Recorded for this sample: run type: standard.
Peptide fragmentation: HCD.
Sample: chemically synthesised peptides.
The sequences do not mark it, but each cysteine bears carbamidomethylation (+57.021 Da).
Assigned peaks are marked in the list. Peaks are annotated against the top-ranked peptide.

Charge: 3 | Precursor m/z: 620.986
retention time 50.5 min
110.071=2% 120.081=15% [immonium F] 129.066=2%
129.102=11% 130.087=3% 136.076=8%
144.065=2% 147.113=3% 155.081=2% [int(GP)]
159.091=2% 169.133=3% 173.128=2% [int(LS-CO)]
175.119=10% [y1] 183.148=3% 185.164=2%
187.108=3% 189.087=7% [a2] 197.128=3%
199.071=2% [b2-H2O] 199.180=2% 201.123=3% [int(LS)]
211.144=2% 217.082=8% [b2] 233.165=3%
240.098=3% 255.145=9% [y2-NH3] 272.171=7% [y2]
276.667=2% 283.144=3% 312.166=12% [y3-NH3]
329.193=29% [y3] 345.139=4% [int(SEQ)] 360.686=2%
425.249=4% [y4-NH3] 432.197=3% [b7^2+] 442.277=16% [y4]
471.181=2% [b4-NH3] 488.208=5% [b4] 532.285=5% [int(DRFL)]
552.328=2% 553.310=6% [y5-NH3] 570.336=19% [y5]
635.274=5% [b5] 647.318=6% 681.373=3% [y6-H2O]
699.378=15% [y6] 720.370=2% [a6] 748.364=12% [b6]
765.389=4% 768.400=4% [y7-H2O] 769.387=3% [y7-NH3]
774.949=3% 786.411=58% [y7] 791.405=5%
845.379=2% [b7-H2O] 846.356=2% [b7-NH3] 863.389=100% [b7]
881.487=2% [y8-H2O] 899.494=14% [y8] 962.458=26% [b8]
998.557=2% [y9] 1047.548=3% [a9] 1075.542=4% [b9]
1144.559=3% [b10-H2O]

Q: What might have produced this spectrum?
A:
* DTDRFLDVLSEQLGPR: confident

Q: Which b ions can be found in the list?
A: b2, b4, b5, b6, b7, b8 and b9.

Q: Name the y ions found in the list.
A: y1, y2, y3, y4, y5, y6, y7, y8 and y9.

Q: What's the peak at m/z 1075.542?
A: The peak at m/z 1075.542 comes from b9, that is, the first 9 residues (DTDRFLDVL), charge 1+.